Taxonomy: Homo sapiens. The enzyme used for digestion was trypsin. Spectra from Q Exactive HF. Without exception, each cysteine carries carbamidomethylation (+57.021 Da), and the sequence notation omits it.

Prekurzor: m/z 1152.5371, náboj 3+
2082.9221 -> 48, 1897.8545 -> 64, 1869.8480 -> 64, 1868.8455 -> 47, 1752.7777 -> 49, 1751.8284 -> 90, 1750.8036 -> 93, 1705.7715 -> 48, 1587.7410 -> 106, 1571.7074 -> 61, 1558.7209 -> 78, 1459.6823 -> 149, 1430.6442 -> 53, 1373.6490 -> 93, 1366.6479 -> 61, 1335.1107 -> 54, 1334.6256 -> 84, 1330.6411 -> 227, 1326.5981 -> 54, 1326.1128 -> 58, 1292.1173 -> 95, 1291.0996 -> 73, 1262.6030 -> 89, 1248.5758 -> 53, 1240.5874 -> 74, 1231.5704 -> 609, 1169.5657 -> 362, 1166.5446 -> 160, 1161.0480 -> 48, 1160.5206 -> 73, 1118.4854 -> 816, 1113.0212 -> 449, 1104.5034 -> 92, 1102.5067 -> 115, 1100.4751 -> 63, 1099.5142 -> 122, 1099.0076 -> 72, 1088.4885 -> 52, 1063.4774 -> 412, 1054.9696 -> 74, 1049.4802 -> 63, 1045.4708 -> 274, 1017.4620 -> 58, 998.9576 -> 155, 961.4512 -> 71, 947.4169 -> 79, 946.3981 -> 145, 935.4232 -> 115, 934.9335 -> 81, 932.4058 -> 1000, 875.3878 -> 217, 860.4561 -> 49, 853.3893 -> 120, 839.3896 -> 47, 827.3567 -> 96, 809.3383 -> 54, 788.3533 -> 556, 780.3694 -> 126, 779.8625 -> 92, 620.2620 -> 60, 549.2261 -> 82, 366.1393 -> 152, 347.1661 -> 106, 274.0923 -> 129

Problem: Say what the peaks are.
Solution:
* 347.1661 = y3
* 549.2261 = y5
* 620.2620 = y6
* 788.3533 = y8
* 875.3878 = y9
* 932.4058 = y10
* 1118.4854 = y11
* 1231.5704 = y12
* 1330.6411 = y13
* 1459.6823 = y14
* 1587.7410 = y15
* 1750.8036 = y16
* 1897.8545 = y17
* 2082.9221 = y19
* 809.3383 = b7
* 946.3981 = b8
* 1045.4708 = b9
* 1102.5067 = b10
* 1373.6490 = b13
* 1430.6442 = b14
* 1558.7209 = b15
* 779.8625 = b15++
* 1705.7715 = b16
* 853.3893 = b16++
* 1868.8455 = b17
* 934.9335 = b17++
* 998.9576 = b18++
* 1063.4774 = b19++
* 1113.0212 = b20++
* 1169.5657 = b21++
* 1262.6030 = b22++
* 1291.0996 = b23++
* 1334.6256 = b24++
* 1100.4751 = y11-H2O
* 1054.9696 = b19-NH3++
* 1104.5034 = b20-NH3++
* 1161.0480 = b21-NH3++
* 1326.1128 = b24-NH3++
* 780.3694 = b15++ 13C
* 1869.8480 = b17 13C

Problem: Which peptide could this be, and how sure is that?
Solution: DTDRFSSHVGGTLGQFYQEVLWGSPAASDDGR (prob. 99%)

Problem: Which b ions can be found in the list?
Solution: b7, b8, b9, b10, b13, b14, b15, b16, b17, b18, b19, b20, b21, b22, b23 and b24.

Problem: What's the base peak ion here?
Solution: The peak at m/z 932.4058 is y10: the last 10 residues (GSPAASDDGR), charge 1+.

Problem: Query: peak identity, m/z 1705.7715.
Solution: The peak at m/z 1705.7715 is b16: the first 16 residues (DTDRFSSHVGGTLGQF), charge 1+.